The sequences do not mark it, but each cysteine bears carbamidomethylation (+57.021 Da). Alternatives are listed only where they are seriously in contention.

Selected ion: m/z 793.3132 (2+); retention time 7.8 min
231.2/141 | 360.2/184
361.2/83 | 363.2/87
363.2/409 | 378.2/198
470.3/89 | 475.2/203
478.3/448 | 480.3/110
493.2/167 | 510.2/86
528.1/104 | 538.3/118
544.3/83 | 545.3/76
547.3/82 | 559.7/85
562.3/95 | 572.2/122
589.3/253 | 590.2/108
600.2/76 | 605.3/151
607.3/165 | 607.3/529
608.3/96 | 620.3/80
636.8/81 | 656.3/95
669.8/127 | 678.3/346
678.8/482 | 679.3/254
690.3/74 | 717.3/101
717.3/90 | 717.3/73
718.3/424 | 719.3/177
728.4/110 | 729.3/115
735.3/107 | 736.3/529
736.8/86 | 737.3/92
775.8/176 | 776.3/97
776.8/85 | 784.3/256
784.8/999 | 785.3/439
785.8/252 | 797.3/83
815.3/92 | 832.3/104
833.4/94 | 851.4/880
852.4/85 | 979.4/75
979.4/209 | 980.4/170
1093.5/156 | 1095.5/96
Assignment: ETFDNQDEEDTSR [0.99]
Modifications: none | Elemental formula: C62H92N18O31 | Theoretical neutral mass: 1584.6176 Da | Precursor error: -3.6 ppm | Bond coverage: 7 of 12 | Protein: Inner nuclear membrane protein HEH2 (HEH2, Q03281) | Residues: 269-281 | Neutral mass: 1584.612 Da
Matched peaks:
mz,ion
363.2,y3
478.3,y4
736.3,y6
851.4,y7
1093.5,y9
547.3,y9++
678.3,y11++
231.2,b2
378.2,b3
493.2,b4
735.3,b6
360.2,b3-H2O
475.2,b4-H2O
717.3,b6-H2O
832.3,b7-H2O
589.3,b5-H2O or y5-H2O
607.3,y5 or b5
718.3,b6-NH3 or y6-H2O
979.4,y8 or b8
784.3,prec-H2O++
852.4,y7 13C

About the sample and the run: The material is from Saccharomyces cerevisiae. Sample details: strain: BY4741; material: isolated vacuoles; genotype: vps35 deletion; time: stationary phase. Peptides were generated by digestion with trypsin. Low-resolution MS/MS; allow 0.5 m/z on fragment masses.